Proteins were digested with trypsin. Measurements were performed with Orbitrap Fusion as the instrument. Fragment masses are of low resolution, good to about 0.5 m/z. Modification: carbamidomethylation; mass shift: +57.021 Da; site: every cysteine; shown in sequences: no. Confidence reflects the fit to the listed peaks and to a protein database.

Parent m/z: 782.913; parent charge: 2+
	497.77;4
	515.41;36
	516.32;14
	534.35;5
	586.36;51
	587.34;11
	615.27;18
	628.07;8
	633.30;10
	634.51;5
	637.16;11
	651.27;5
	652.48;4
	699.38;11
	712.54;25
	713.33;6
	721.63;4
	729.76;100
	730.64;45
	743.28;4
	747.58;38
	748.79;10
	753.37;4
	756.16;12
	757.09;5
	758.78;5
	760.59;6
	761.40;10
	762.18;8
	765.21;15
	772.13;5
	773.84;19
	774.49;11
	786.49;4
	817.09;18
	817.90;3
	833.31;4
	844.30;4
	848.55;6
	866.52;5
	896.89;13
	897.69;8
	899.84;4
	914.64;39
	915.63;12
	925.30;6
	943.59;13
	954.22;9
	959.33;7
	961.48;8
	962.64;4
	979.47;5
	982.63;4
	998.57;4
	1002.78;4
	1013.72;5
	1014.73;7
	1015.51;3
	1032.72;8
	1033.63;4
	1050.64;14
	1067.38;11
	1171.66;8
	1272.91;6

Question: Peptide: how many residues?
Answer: Its length is 15 residues.

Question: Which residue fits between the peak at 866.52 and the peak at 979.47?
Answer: Taking the difference yields 112.95, in agreement with leucine or isoleucine (L/I), residue mass 113.08.

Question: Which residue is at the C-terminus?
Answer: Lysine, K.

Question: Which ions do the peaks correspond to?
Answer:
- 515.41: y5
- 516.32: y5 13C
- 534.35: b5-H2O
- 586.36: y6
- 587.34: y6 13C
- 628.07: y13-H2O(2+)
- 633.30: b6-H2O
- 637.16: y13(2+)
- 651.27: b6
- 699.38: y7
- 761.40: b7-H2O
- 773.84: prec-H2O(2+)
- 786.49: y8
- 848.55: b8-H2O
- 866.52: b8
- 914.64: y9
- 915.63: y9 13C
- 961.48: b9-H2O
- 979.47: b9
- 1013.72: y10
- 1032.72: b10-H2O
- 1050.64: b10
- 1171.66: y12
- 1272.91: y13

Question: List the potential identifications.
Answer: EYTGTVQSIAPTAVK
Confidence: 0.99

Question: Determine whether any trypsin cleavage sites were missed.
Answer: None.

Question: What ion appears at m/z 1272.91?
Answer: m/z 1272.91 is identified as y13, representing the last 13 residues (TGTVQSIAPTAVK), charge 1+.